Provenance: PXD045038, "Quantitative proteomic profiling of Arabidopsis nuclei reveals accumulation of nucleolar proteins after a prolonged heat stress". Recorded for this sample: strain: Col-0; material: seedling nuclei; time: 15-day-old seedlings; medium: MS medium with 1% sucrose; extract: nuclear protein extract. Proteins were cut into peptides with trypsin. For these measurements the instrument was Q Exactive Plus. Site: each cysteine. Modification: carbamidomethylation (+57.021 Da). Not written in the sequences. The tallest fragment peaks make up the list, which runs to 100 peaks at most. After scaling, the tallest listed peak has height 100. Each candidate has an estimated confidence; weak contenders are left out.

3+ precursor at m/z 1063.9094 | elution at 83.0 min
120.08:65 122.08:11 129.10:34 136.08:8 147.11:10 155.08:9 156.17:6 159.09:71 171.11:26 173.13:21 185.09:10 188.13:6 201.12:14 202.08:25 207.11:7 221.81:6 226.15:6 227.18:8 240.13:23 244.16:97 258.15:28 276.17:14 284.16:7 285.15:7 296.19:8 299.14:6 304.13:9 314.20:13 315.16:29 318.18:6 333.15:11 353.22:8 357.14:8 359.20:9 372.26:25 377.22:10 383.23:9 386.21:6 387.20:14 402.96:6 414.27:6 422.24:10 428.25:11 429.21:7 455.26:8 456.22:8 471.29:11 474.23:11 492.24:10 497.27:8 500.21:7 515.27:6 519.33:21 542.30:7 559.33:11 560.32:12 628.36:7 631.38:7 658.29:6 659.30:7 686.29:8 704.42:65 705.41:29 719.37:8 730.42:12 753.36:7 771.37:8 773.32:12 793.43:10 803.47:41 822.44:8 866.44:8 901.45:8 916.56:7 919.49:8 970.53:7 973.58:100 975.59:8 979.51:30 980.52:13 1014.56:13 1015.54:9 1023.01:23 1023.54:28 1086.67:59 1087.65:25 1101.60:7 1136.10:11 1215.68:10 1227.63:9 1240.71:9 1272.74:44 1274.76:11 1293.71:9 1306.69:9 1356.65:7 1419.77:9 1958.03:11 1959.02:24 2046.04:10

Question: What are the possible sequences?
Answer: LGSFSLNSLLLSPSSNNWWLGLVGQFKPK
Certainty: 99%
Could also be: none

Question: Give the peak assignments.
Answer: 120.08 immonium F | 129.10 y1-18 | 147.11 y1 | 159.09 immonium W | 171.11 b2 | 173.13 internal SL-28 | 185.09 internal SP | 201.12 internal SL | 226.15 y2-18 | 240.13 b3-18 | 244.16 y2 | 258.15 b3 | 276.17 internal FK | 285.15 internal VGQ | 296.19 internal SLL-18 | 314.20 internal SLL | 315.16 internal SLN | 333.15 internal GQF | 372.26 y3 | 387.20 b4-18 | 428.25 internal LNSL | 474.23 b5-18 | 492.24 b5 | 500.21 internal PSSNN | 519.33 y4 | 628.36 y11-17^2 | 686.29 internal PSSNNW | 704.42 y6 | 719.37 b7 | 803.47 y7 | 916.56 y8 | 919.49 b9 | 970.53 y17-18^2 | 973.58 y9 | 979.51 y17^2 | 1014.56 b10-18 | 1015.54 b10-17 | 1023.01 y18^2 | 1086.67 y10 | 1136.10 y20^2 | 1215.68 b12-17 | 1272.74 y11 | 1958.03 y17

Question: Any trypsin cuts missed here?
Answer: No missed sites.

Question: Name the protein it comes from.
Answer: Expressed protein (At2g44640, O80503), residues 74 to 102 (not unique: other genes encoding it, 1).

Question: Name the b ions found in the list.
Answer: b2, b3, b5, b7 and b9.